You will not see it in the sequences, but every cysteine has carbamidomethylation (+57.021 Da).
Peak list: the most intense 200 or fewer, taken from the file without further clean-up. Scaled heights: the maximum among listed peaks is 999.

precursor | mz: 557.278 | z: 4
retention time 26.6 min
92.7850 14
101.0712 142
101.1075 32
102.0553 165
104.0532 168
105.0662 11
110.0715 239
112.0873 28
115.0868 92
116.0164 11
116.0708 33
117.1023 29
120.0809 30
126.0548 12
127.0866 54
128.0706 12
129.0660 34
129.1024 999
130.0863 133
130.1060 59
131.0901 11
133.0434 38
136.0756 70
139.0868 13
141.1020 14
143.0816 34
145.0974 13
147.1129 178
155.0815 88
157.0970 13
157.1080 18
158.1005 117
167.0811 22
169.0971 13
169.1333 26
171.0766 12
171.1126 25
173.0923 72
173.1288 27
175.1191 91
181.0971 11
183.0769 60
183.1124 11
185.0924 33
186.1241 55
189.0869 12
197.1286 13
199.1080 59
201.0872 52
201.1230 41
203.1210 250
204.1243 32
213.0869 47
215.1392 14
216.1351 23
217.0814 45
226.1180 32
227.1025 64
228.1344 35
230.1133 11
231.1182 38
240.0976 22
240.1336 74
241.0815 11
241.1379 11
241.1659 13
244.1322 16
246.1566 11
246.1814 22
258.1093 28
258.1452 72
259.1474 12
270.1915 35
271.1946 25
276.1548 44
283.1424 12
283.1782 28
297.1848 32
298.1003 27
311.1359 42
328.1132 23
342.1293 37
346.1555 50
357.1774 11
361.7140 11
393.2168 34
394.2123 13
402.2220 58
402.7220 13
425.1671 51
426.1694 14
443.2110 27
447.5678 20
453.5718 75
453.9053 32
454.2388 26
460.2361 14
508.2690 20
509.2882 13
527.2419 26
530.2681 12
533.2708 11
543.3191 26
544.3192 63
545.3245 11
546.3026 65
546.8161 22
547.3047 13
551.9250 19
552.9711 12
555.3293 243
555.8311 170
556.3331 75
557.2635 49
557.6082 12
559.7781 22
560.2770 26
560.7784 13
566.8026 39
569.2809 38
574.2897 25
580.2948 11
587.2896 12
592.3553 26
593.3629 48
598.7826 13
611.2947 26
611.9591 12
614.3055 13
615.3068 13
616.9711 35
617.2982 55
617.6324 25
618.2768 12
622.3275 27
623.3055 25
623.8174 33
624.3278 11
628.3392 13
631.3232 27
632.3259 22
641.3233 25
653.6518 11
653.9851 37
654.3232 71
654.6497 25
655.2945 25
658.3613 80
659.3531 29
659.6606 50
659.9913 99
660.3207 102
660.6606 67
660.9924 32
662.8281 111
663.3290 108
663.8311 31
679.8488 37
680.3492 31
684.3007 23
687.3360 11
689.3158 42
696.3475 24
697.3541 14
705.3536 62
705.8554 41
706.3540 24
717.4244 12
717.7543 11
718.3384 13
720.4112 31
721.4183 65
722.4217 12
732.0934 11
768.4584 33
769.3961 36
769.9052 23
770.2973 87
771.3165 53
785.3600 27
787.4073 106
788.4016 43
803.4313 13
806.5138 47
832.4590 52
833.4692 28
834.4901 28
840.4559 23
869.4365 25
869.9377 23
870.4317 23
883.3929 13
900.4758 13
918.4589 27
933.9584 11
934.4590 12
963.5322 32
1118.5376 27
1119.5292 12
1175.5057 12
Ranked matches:
* MVQEAEKYKAEDEKQRDK isolated at M+1 (confidence 90%)
Modified residues: none; Elemental formula: C93H153N27O34S; Share of listed intensity explained: 34%; Bond coverage: 11 of 17; Taxon: Homo sapiens; Observed mass: 2225.083 Da (M+1 peak); Order not fixed by the main ion series: M1-V2, A5-E6, A10-E11, E13-K14, Q15-D17
Fragment ions:
ion	m/z
Imm-Q	101.0712
Imm-K	101.1075
Imm-E	102.0553
Imm-M	104.0532
Imm-R-NH3	112.0873
y1-H2O	129.1024
y1-NH3	130.0863
y1-H2O 13C	130.1060
y1-NH3 13C	131.0901
Imm-Y	136.0756
y1	147.1129
a2	203.1210
a2 13C	204.1243
b2	231.1182
y2-H2O	244.1322
y6-H2O++	393.2168
y6++	402.2220
y6++ 13C	402.7220
y4	546.3026
y4 13C	547.3047
y9++	559.7781
y9++ 13C	560.2770
y9++ 13C2	560.7784
y10++	623.8174
b11++	654.3232
y11-H2O++	696.3475
y11++	705.3536
y11++ 13C	705.8554
y11++ 13C2	706.3540
y12++	769.3961
y6	803.4313
y14++	869.4365
y14++ 13C	869.9377
y14++ 13C2	870.4317
y7	918.4589
y15++	933.9584
y15++ 13C	934.4590
y9	1118.5376

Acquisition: The sample was obtained from Homo sapiens. Peptides were generated by digestion with trypsin. Precursors were fragmented using HCD.